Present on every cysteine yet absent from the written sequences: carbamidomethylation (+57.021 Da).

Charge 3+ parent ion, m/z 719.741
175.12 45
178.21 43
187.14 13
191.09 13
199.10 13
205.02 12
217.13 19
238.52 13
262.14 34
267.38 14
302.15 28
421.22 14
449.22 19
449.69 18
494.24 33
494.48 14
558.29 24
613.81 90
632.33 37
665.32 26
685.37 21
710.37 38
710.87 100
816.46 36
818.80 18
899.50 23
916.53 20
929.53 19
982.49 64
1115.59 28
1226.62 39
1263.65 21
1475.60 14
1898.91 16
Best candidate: TISALKDGTIDILIATDVAAR, probability 0.90
Chemical formula: C94H165N25O32
Theoretical neutral mass: 2156.2052 Da
Bond coverage: 5 of 20
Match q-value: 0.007
Species: Mycolicibacterium smegmatis
Residues whose order the peaks leave open: T1-D11, I14-A15, T16-A20
Fragment annotation: 175.12 [y1] | 187.14 [a2] | 558.29 [b11++] | 632.33 [y6] | 685.37 [y7-H2O] | 816.46 [y8] | 929.53 [y9] | 1115.59 [b11]

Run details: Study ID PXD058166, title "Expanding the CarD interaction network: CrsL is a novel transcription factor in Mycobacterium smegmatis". The sample under study is from Mycolicibacterium smegmatis. The sample: material: cells; genotype: CarD-FLAG; treatment: anhydrotetracycline induction; dose: 1 ng/mL anhydrotetracycline; time: stationary phase (24 h); medium: Middlebrook 7H9 with 0.2% glycerol and 0.05% Tween 80; extract: anti-FLAG immunoprecipitation eluate. For digestion, trypsin was used. Recorded with HCD fragmentation (instrument: Orbitrap Fusion Lumos).